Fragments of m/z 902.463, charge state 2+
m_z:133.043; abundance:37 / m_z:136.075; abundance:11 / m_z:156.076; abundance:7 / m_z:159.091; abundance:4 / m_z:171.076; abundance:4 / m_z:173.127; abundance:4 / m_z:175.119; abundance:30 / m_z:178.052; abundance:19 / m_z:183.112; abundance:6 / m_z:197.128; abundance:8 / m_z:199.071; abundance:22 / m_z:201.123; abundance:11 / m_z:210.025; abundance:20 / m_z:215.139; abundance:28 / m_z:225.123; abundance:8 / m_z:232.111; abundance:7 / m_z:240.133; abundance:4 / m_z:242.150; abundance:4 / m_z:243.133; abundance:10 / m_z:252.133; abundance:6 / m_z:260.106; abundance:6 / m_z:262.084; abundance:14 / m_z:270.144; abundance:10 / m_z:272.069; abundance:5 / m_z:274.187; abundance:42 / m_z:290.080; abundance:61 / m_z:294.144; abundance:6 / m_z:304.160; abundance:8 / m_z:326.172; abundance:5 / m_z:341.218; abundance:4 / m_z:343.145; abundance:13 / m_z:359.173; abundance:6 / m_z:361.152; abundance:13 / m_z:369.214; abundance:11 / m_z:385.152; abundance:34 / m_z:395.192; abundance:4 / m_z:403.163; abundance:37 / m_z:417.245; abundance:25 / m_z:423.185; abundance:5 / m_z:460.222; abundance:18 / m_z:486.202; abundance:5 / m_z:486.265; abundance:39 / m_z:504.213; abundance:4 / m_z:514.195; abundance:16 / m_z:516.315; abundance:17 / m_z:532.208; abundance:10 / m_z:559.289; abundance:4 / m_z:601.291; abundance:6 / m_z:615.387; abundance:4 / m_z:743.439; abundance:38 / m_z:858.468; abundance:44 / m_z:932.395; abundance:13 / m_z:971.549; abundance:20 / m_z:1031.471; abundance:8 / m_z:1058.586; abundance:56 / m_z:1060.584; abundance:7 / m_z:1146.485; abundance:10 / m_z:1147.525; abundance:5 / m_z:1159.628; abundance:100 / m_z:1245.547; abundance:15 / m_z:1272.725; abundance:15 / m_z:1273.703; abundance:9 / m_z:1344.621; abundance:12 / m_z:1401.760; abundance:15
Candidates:
#1 EIC[+57.0215]ELTSIDQVVLER, probability 0.99
PTMs: carbamidomethylation on C3 | Molecular formula: C76H130N20O28S | Matched intensity: 63% | Bond coverage: 13 of 14 | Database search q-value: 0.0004 | Organism: Mus musculus | Order taken from the database: E1-I2
Assigned peaks:
133.043  imm C(cam)
173.127  internal SI-CO
175.119  y1
183.112  internal SI-H2O
201.123  internal SI
215.139  a2
225.123  b2-H2O
243.133  b2
262.084  internal C[+57.0215]E-CO
272.069  internal C[+57.0215]E-H2O
290.080  internal C[+57.0215]E
304.160  y2
385.152  b3-H2O
403.163  b3
417.245  y3
504.213  a4
514.195  b4-H2O
516.315  y4
532.208  b4
615.387  y5
743.439  y6
858.468  y7
971.549  y8
1058.586  y9
1159.628  y10
1272.725  y11
1401.760  y12

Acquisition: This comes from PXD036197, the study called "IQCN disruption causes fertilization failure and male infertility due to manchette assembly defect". In terms of species, the sample is from Mus musculus. Sample details: strain: C57BL/6J; material: testis; time: 8 weeks of age; extract: calmodulin immunoprecipitation eluate. Proteins were subjected to digestion with trypsin. Measured on Q Exactive HF. Charge deconvolution was applied to those fragments whose charge was readable.